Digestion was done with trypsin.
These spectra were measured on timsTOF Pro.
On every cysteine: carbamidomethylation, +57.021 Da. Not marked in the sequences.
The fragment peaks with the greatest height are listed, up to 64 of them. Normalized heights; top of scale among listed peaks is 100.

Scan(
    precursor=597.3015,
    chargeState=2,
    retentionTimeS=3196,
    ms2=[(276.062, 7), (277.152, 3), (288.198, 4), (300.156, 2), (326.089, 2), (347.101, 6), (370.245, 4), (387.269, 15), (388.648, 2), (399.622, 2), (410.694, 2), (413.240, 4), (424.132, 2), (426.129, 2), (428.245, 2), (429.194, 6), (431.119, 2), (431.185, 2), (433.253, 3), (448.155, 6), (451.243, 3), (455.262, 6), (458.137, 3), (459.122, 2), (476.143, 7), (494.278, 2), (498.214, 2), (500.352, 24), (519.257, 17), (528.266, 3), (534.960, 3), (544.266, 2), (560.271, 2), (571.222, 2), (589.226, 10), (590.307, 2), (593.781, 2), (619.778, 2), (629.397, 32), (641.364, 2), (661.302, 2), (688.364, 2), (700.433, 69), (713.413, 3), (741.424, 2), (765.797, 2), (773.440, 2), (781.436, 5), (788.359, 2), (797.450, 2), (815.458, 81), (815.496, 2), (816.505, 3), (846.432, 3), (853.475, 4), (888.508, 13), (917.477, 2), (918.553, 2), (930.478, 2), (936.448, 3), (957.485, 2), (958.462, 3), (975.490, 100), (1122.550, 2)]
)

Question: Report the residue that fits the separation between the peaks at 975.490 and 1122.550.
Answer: A gap of 147.060 fits phenylalanine (F), residue mass 147.068.

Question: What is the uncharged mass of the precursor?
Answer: It comes to 1192.588 Da, via (m/z − 1.00728) × 2.

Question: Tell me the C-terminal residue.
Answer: Arginine, symbol R.

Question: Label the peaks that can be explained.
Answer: y2 288.198 | y3 387.269 | y4 500.352 | y5 629.397 | y6 700.433 | y7 815.458 | y8 975.490 | y9 1122.550 | y3-17 370.245 | y7-18 797.450 | y8-18 957.485 | y8-17 958.462 | int. CD 276.062 | int. CDA 347.101 | int. AEIV 413.240 | int. DAEI 429.194 | int. CDAE 476.143

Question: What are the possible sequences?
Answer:
1) AFCDAEIVIR: secure, 99%

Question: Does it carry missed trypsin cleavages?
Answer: None.

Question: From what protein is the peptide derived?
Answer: Metalloproteinase inhibitor 2 (LOC110487076, A0A8C7QDJ8, Oncorhynchus mykiss), residues 37 to 46 (other genes whose proteins hold it: 4).